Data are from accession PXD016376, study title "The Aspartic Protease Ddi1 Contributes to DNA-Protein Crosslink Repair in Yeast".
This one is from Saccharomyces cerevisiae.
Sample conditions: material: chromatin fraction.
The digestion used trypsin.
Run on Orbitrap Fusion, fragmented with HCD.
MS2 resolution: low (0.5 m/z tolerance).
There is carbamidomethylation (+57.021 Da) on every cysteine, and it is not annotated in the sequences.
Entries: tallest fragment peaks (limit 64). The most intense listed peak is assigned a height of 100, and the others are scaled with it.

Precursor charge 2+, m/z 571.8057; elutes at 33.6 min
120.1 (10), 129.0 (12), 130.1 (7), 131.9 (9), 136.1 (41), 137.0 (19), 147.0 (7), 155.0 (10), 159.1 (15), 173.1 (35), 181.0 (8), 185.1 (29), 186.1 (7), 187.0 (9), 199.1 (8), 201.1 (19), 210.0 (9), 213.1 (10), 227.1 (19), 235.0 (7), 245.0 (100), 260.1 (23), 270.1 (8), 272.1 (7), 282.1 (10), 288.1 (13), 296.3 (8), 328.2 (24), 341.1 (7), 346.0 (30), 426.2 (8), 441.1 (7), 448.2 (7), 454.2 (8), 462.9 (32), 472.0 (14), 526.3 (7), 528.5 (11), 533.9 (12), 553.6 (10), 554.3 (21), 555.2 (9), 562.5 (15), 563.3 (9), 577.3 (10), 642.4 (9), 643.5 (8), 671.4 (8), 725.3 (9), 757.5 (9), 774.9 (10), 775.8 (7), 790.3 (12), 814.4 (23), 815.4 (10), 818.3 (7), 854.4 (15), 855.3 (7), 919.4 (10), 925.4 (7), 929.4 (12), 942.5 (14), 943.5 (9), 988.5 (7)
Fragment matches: 173.1 = a2 | 185.1 = y1 | 201.1 = b2 | 272.1 = y2 | 462.9 = y9-H2O 2+ | 472.0 = y9 2+ | 528.5 = y10 2+ | 642.4 = y6 | 757.5 = y7 | 814.4 = y8 | 815.4 = y8 isotope | 854.4 = b9-NH3 | 855.3 = b9-NH3 isotope | 925.4 = y9-NH3 | 942.5 = y9 | 943.5 = y9 isotope
Ranking:
* SLQGDSGLISR(+10.01), probability 0.99
Mods: a heavy SILAC label on R11
Monoisotopic mass: 1141.5967 Da
Precursor error: +0.2 ppm
Bonds covered: 7 of 10
Neutral mass: 1141.597 Da
Residues the ladder does not order: S6-I9